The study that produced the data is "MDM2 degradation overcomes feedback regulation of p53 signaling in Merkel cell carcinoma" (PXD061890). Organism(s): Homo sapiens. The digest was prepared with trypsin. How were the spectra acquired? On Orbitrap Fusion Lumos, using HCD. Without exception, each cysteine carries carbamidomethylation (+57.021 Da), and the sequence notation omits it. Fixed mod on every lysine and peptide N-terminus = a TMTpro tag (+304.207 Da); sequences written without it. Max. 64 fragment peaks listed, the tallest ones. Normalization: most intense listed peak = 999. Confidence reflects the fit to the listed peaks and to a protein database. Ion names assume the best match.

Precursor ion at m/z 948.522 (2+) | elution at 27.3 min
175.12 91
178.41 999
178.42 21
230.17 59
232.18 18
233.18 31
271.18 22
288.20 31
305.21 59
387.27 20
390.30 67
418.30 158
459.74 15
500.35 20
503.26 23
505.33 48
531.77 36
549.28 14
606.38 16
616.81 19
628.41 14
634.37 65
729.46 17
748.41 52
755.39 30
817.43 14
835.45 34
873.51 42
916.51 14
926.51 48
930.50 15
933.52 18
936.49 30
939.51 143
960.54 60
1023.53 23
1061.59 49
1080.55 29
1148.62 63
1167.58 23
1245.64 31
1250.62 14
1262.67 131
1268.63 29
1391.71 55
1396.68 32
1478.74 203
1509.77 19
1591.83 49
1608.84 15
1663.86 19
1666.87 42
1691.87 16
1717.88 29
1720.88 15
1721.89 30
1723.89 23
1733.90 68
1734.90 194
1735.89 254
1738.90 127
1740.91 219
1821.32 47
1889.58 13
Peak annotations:
175.12: y1
288.20: y2
387.27: y3
500.35: y4
628.41: y5
729.46: y6
873.51: y8
960.54: y9
1061.59: y10
1148.62: y11
1262.67: y12
1391.71: y13
1478.74: y14
418.30: b1
505.33: b2
634.37: b3
748.41: b4
835.45: b5
936.49: b6
1023.53: b7
1080.55: b8
1167.58: b9
1268.63: b10
1396.68: b11
1509.77: b12
1608.84: b13
271.18: y2-NH3
1245.64: y12-NH3
817.43: b5-H2O
1250.62: b10-H2O
390.30: a1
606.38: a3
939.51: precursor-H2O++
305.21: cleaved tag
Match: LSENSTSGSTQLVLR
Chance of being right: 0.99
Alternative assignments: none
PTMs: only the fixed ones; Molecular formula: C73[13C]7H139N21[15N]2O29; Calculated monoisotopic mass: 1895.0285 Da; Explained intensity: 41%; Backbone bonds with an ion: 14 of 14; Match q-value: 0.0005; From protein: F-box-like/WD repeat-containing protein TBL1XR1 (TBL1XR1, Q9BZK7); Residues: 198-212; Taxon: Homo sapiens; Order not shown by the fragments: none